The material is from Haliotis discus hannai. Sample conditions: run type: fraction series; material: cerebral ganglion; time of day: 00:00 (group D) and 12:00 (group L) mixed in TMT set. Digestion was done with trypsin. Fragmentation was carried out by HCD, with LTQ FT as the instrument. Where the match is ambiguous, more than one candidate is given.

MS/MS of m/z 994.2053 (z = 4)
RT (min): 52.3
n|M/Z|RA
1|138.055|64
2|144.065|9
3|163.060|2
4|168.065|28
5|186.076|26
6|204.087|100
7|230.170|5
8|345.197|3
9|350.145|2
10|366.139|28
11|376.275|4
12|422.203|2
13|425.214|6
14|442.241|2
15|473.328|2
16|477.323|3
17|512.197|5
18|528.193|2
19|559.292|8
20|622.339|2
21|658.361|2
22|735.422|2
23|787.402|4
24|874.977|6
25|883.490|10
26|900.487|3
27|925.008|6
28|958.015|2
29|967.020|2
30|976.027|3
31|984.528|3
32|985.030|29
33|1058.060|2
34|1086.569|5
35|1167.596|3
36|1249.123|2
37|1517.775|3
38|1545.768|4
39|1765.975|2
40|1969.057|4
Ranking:
  [TMT6plex]-DVDVELFNQTK[TMT6plex] plus an N-glycan near 2206 Da; its composition is open, taking the precursor as the M+2 isotope peak (prob. 0.90)
Precursor neutral mass: 3972.792 Da
Fragment ions: {"138.055": "HexNAc fragment", "144.065": "HexNAc fragment", "168.065": "HexNAc-2H2O", "186.076": "HexNAc-H2O", "204.087": "HexNAc", "230.170": "whole tag", "345.197": "b1", "366.139": "HexHexNAc", "376.275": "y1", "477.323": "y2", "512.197": "HexHexNAcFuc", "528.193": "Hex2HexNAc", "559.292": "b3", "658.361": "b4", "787.402": "b5", "883.490": "Y0^2+", "900.487": "b6", "985.030": "Y1^2+", "1058.060": "Y1+Fuc^2+", "1086.569": "Y2^2+", "1167.596": "Y3^2+", "1765.975": "Y0", "1969.057": "Y1"}